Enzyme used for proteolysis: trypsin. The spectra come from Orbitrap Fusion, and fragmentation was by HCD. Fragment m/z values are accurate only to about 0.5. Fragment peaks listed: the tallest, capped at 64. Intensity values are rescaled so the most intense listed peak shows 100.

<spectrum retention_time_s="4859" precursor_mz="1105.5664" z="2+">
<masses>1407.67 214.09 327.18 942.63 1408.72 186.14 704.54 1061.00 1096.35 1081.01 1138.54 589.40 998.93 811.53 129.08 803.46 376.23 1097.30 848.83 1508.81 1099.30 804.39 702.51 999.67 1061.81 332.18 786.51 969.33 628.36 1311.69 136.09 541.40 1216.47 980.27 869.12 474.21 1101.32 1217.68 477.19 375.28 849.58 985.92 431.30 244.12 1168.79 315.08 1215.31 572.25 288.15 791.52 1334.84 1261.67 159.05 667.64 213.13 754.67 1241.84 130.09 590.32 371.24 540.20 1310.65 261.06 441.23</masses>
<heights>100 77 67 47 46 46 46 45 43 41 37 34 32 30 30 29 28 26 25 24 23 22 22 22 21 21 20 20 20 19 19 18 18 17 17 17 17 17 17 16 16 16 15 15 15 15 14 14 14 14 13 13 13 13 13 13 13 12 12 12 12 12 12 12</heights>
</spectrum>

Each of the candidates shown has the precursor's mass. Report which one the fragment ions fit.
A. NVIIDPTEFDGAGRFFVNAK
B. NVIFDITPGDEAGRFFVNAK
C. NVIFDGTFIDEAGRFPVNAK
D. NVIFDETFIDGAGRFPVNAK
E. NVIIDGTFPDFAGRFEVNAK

NVIFDITPGDEAGRFFVNAK, labeled B. Compare the matched b and y ions: 6 for A, 18 for B, 10 for C, 10 for D and 7 for E.

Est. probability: 98%
Ion assignments:
332.18	y3
431.30	y4
1138.54	y10
1310.65	y12
1407.67	y13
704.54	y13++
1508.81	y14
811.53	y15++
869.12	y16++
942.63	y17++
998.93	y18++
214.09	b2
327.18	b3
474.21	b4
589.40	b5
702.51	b6
803.46	b7
129.08	y1-H2O
315.08	y3-NH3
572.25	b5-NH3
786.51	b7-NH3
1311.69	b13-H2O
186.14	a2
1096.35	p-H2O++
590.32	b5 isotope
1408.72	y13 isotope